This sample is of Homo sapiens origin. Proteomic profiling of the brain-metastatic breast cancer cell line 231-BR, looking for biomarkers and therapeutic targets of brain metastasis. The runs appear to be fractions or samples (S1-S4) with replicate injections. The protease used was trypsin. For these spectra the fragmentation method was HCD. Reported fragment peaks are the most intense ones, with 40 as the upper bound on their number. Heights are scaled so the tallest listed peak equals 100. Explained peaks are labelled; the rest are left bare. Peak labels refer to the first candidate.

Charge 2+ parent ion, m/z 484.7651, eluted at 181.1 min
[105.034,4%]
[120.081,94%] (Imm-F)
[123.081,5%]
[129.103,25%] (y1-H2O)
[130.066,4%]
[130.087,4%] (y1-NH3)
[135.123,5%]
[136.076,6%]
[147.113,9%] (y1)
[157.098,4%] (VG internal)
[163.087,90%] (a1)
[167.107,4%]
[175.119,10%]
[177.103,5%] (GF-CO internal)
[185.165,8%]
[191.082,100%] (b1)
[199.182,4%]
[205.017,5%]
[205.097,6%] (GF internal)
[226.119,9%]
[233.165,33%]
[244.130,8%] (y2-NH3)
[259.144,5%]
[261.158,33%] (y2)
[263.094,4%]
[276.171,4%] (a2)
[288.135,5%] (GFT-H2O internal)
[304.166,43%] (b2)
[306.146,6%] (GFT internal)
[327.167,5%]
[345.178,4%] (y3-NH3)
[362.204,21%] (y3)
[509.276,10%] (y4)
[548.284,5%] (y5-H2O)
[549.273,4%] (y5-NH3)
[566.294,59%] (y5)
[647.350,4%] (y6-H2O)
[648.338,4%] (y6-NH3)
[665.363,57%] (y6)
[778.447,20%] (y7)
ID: (carb)-FLVGFTNK
Certainty: confident, 99%
Modified residues: carbamylation on the N-terminus; Error: +3.0 ppm; Explained intensity: 85%; Protein match: Translocon-associated protein subunit alpha (SSR1, P43307); Species: Homo sapiens; Stretches of unproven order: none